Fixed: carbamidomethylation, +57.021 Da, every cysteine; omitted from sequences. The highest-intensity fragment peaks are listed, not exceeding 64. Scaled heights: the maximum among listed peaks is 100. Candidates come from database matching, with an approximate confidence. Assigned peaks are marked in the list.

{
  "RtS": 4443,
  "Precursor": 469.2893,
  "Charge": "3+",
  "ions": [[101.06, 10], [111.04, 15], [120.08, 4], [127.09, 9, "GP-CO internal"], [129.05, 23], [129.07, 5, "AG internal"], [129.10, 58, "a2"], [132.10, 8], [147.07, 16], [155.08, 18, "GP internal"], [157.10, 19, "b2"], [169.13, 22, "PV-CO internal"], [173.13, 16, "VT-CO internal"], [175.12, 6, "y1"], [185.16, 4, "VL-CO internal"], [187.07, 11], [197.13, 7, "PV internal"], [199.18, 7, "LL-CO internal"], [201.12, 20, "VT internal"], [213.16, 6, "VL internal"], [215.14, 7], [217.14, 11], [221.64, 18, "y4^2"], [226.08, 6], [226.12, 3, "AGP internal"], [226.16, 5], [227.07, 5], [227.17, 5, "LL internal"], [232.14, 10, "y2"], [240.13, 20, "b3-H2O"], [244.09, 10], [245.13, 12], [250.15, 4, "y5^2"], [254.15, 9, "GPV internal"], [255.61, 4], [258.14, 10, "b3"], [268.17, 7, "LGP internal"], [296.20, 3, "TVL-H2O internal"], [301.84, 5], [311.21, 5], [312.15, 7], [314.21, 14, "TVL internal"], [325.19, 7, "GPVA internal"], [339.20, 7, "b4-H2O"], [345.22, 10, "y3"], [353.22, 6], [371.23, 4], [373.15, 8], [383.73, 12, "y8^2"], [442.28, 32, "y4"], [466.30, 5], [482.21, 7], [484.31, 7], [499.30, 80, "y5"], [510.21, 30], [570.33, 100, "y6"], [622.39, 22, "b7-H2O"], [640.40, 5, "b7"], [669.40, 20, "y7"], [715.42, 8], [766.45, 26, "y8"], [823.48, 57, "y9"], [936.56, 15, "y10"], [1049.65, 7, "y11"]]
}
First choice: GVTVLLGPVAGPLGR (very high, 99%)
Monoisotopic mass: 1404.8453 Da
Error: +0.6 ppm
Intensity explained: 75%
Bond coverage: 13 of 14
Source protein: Beta-glucosidase cel3A (SMACR_04515, A0A8S8ZR20)
Position in protein: 150-164
Precursor neutral mass: 1404.846 Da
Order taken from the database: G1-V2

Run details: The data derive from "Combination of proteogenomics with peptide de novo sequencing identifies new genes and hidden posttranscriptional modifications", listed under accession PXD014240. Taxonomy: Sordaria macrospora. Sample conditions: strain: R19027 (wild type); genotype: wild type; genome: PRJNA391581; material: mycelium; time: 7 days; medium: BMM liquid medium; method: trypsin digestion, pH 8. The digest was prepared with trypsin.